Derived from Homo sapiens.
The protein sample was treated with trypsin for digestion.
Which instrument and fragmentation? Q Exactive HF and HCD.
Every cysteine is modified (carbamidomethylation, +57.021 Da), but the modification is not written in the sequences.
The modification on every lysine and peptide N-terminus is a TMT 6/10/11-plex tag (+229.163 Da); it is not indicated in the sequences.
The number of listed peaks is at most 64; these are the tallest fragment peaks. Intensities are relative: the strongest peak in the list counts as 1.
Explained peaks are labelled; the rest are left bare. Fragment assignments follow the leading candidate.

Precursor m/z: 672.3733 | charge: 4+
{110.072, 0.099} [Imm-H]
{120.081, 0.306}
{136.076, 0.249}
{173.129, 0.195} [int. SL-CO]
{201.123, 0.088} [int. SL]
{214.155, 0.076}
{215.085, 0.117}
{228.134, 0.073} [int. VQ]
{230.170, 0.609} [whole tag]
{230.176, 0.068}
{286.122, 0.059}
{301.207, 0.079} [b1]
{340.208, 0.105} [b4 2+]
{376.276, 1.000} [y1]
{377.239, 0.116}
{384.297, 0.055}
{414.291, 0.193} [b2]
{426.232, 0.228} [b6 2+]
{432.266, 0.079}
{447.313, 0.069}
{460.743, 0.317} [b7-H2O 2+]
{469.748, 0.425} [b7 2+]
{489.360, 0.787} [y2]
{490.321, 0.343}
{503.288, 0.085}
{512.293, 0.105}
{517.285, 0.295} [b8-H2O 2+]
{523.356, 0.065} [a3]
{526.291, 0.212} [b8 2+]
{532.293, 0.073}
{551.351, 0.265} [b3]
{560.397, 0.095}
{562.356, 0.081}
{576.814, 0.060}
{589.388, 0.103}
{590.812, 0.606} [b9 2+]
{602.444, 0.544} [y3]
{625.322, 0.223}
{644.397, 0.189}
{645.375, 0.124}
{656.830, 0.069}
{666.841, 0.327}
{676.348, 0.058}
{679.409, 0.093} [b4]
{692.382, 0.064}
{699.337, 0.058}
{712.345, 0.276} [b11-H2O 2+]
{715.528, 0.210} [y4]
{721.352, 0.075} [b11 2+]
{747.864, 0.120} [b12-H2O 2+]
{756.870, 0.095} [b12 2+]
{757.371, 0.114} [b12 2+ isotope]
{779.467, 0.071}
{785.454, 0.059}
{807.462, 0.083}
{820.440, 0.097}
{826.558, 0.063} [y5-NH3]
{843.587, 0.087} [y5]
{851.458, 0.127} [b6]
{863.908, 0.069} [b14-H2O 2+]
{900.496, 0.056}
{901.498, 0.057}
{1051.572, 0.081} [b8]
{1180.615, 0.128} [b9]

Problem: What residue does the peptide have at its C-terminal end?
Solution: Lysine, i.e. K.

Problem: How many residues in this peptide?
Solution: 20 residues long.

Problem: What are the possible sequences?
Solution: ALHQGDSLECTAMTVQILLK
Confidence in the match: confident
Alternatives: nothing close

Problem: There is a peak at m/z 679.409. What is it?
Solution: m/z 679.409 represents b4, namely the first 4 residues (ALHQ), charge 1+.